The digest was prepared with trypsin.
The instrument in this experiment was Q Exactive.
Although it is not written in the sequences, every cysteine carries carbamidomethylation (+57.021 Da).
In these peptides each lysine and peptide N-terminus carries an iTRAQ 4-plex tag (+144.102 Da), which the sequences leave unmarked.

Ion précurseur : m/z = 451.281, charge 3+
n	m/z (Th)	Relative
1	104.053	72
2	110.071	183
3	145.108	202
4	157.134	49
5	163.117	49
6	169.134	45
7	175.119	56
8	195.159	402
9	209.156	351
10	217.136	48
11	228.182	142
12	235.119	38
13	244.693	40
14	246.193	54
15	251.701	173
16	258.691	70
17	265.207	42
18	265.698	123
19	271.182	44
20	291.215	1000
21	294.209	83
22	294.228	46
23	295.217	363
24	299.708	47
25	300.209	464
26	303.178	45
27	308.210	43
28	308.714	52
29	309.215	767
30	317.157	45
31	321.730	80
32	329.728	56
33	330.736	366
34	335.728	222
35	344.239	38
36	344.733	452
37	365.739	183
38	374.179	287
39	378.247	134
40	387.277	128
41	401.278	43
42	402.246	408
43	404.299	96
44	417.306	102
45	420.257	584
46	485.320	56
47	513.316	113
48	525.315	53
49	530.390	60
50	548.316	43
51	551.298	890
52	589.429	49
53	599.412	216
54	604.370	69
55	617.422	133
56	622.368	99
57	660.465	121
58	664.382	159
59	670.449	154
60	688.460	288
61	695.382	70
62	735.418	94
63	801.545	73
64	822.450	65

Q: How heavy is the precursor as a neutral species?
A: It comes to 1350.821 Da, via (m/z − 1.00728) × 3.

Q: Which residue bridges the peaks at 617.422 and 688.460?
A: The peaks are 71.038 apart, matching alanine (A) with residue mass 71.037.

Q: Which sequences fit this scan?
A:
#1 KLSAIMEK (99%)

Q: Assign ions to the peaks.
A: y1+ (291.22) | y2+ (420.26) | y3+ (551.30) | y4+ (664.38) | y5+ (735.42) | y6+ (822.45) | b1+ (417.31) | b1++ (209.16) | b2+ (530.39) | b2++ (265.70) | b3+ (617.42) | b3++ (309.22) | b4+ (688.46) | b4++ (344.73) | b5+ (801.55) | b5++ (401.28) | y2-H2O+ (402.25) | b3-H2O+ (599.41) | b3-H2O++ (300.21) | b4-H2O+ (670.45) | b4-H2O++ (335.73) | a3+ (589.43) | a4+ (660.47) | imm. M (104.05) | cleaved tag (145.11)

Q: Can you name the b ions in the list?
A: b1, b2, b3, b4 and b5.

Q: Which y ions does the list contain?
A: y1, y2, y3, y4, y5 and y6.

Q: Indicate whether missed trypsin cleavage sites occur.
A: The sequence shows 1: after K1.

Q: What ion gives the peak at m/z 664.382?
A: Peak m/z 664.382 -> y4+: the last 4 residues (IMEK), charge 1+.